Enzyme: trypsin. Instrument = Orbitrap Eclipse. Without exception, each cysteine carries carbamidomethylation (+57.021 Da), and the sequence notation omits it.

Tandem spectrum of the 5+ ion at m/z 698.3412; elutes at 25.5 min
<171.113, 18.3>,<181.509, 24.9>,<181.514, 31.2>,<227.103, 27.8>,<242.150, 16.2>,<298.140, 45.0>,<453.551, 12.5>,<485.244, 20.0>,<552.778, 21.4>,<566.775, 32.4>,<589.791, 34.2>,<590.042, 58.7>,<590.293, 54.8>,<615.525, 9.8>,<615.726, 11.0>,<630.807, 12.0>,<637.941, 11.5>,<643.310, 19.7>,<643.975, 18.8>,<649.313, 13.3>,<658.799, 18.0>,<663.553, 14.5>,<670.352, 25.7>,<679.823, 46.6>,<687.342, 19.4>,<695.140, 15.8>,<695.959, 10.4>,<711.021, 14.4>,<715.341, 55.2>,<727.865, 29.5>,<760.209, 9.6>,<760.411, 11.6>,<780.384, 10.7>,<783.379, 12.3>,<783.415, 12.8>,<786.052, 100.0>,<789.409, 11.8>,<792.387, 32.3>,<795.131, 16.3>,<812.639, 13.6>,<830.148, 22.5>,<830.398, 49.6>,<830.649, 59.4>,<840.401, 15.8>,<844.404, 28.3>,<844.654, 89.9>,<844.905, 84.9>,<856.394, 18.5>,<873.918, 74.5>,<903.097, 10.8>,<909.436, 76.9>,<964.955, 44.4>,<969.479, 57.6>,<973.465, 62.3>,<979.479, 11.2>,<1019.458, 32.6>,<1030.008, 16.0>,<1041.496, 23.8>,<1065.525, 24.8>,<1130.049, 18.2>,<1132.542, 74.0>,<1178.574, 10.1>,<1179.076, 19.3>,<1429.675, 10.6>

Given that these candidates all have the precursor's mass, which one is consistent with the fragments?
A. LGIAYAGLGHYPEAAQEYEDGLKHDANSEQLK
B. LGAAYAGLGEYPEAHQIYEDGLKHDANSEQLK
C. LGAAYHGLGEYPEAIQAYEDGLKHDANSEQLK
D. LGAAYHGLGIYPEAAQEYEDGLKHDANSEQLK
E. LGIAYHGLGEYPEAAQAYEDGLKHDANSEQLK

Candidate C, LGAAYHGLGEYPEAIQAYEDGLKHDANSEQLK.

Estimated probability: 0.99
Annotation: 171.113 is b2; 227.103 is int PE; 242.150 is b3; 298.140 is int PEA; 485.244 is b10 2+; 566.775 is b11 2+; 649.313 is y17 3+; 670.352 is y12 2+; 679.823 is b13 2+; 715.341 is b14 2+; 727.865 is y13 2+; 783.379 is y14-H2O 2+; 783.415 is b8; 786.052 is y21 3+; 789.409 is y7; 792.387 is y14 2+; 840.401 is y22 3+; 873.918 is y15 2+; 909.436 is y16 2+; 964.955 is y17-NH3 2+; 969.479 is b10; 973.465 is y17 2+; 1030.008 is y18 2+; 1041.496 is y9; 1065.525 is y19 2+; 1130.049 is y20 2+; 1132.542 is b11; 1178.574 is y21 2+; 1179.076 is y21 2+ M+1; 1429.675 is b14